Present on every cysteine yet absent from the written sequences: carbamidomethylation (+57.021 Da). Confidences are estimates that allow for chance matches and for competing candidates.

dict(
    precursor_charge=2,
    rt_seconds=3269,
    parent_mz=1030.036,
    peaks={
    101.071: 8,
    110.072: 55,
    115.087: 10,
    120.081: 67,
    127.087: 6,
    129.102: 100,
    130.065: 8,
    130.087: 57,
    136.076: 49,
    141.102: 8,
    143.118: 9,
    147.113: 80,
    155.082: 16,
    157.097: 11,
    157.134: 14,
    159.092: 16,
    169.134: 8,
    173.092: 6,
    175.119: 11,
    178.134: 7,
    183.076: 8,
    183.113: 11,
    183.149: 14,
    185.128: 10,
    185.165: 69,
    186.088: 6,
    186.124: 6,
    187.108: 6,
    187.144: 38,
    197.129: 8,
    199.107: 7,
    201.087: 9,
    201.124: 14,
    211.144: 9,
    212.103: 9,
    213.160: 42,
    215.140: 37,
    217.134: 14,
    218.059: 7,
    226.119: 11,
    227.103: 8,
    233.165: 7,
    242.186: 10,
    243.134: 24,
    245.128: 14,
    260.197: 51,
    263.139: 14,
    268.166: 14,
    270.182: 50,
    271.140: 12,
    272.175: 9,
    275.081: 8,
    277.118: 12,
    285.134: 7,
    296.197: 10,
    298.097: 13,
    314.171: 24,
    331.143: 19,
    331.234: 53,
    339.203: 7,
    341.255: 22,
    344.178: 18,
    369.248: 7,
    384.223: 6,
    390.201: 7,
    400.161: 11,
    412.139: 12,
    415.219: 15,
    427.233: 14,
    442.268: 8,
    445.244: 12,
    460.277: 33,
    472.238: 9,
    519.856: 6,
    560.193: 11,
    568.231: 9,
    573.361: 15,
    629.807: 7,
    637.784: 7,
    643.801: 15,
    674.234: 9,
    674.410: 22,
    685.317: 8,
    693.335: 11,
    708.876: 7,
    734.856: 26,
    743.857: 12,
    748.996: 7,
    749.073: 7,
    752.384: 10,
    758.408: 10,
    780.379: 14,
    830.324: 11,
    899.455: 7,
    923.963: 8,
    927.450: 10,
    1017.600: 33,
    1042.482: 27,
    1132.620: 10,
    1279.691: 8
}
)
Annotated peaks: y1 147.11, y2 260.20, y3 331.23, y4 460.28, y5 573.36, y6 674.41, y9 1017.60, y10 1132.62, y11 1279.69, y12++ 708.88, y16++ 923.96, b2 213.16, b3 270.18, b4 369.25, b7 780.38, b8 927.45, b9 1042.48, b11++ 643.80, b12++ 693.34, b13++ 743.86, y1-H2O 129.10, y1-NH3 130.09, y4-H2O 442.27, b13-H2O++ 734.86, a2 185.17, a3 242.19, a4 341.26, a7 752.38, a8 899.46, internal-VG 157.10, internal-AI-CO 157.13, internal-EA-CO 173.09, internal-EA-H2O 183.08, internal-VT-H2O 183.11, internal-AI 185.13, internal-TL-CO 187.14, internal-TL-H2O 197.13, internal-EA 201.09, internal-VT 201.12, internal-TL 215.14, internal-PF-CO 217.13, internal-LE 243.13, internal-PF 245.13, internal-GVN 271.14, internal-NC 275.08, internal-HF 285.13, internal-CH 298.10, internal-LEA 314.17, internal-HFD 400.16, internal-NCH 412.14, internal-TLEA 415.22, internal-PFVT 445.24, internal-CHFD 560.19, imm(H) 110.07, imm(F) 120.08
Peptide call: LVGVNCHFDPFVTLEAIK
Confidence: 99%
Molecular formula: C95H147N23O26S; Calculated monoisotopic mass: 2058.0608 Da; Explained intensity: 73%; Bonds covered: 14 of 17; Measured neutral mass: 2058.057 Da; Residues the ladder does not order: L1-V2, N5-C6, P10-F11

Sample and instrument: Source organism: Macrostomum lignano. Recorded for this sample: strain: DV1. Protease used: trypsin. MS/MS on Q Exactive, fragmentation by HCD.